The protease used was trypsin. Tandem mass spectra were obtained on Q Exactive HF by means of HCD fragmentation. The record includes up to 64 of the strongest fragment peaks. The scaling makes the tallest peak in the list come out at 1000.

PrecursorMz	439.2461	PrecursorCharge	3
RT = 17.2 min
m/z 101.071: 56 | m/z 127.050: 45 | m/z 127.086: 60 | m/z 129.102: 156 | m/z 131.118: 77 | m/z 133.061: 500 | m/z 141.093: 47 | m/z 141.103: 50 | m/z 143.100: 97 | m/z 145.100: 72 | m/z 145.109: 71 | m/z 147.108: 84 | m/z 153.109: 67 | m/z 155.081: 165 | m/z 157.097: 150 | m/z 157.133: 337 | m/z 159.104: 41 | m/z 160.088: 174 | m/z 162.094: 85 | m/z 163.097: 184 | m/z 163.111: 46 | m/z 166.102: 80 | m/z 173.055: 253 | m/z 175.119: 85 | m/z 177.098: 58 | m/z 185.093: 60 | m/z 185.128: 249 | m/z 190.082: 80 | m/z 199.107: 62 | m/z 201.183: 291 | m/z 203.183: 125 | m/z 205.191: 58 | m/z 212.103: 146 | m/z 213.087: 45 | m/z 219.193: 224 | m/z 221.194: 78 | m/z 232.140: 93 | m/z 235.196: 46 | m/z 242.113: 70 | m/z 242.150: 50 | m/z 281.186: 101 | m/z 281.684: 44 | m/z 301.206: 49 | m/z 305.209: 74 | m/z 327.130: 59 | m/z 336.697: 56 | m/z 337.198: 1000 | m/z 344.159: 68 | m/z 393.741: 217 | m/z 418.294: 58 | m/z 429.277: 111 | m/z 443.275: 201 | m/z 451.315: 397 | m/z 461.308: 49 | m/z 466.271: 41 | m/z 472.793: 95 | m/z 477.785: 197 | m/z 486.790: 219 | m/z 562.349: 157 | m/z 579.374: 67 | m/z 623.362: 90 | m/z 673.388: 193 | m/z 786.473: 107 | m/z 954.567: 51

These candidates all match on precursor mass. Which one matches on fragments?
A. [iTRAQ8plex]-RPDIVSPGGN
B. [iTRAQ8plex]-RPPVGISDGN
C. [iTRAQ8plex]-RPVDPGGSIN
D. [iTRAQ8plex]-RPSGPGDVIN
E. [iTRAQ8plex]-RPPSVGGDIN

A. Matching b and y ions: 10 for A, 3 for B, 2 for C, 2 for D and 2 for E.

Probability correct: 99%
Interpreted peaks: 133.061 = y1; 190.082 = y2; 344.159 = y4; 461.308 = b1; 673.388 = b3; 337.198 = b3(2+); 786.473 = b4; 393.741 = b4(2+); 443.275 = b5(2+); 486.790 = b6(2+); 173.055 = y2-17; 327.130 = y4-17; 954.567 = b6-18; 477.785 = b6-18(2+); 212.103 = int. PGG; 242.113 = int. SPG; 305.209 = intact tag